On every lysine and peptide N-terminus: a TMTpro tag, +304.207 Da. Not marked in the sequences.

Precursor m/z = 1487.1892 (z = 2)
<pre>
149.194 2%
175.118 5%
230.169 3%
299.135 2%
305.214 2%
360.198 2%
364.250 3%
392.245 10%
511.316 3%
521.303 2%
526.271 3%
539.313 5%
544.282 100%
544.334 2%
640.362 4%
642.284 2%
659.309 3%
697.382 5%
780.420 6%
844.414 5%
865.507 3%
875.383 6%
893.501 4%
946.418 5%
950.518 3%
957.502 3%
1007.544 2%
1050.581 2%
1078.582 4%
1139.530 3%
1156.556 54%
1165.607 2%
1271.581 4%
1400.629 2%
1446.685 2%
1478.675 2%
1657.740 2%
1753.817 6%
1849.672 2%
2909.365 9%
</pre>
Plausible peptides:
1. SFTGM(+15.99)LGGASSGAEEDPLASEDPSNAR	0.99
Formula: C116[13C]7H194N32[15N]2O49S
Precursor mass error: +0.3 ppm
Backbone bonds with an ion: 15 of 26
Taxon: Mus musculus
Precursor neutral mass: 2972.364 Da
Stretches of unproven order: G7-E14, P17-L18, S20-E21, P23-S24, N25-A26
Fragment matches: y1 175.118; int. PSN 299.135; cleaved tag 305.214; y3 360.198; a1 364.250; b1 392.245; a2 511.316; b2-H2O 521.303; y5-H2O 526.271; b2 539.313; y5 544.282; b3 640.362; y6-NH3 642.284; y6 659.309; b4 697.382; b5-CH4SO 780.420; b5 844.414; y8 875.383; b6-CH4SO 893.501; y9 946.418; b7-CH4SO 950.518; b6 957.502; b8-CH4SO 1007.544; b9-CH4SO 1078.582; y11-NH3 1139.530; y11 1156.556; b10-CH4SO 1165.607; y12 1271.581; y13 1400.629; precursor-NH3++ 1478.675; b16-CH4SO 1753.817

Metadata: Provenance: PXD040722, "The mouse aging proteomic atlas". The sample under study is from Mus musculus. Sample conditions: strain: C57BL/6J; genotype: wild type; mixed in run: ages 6, 15, 24 and 30 months. For digestion, trypsin was used. For these measurements the instrument was Orbitrap Fusion Lumos.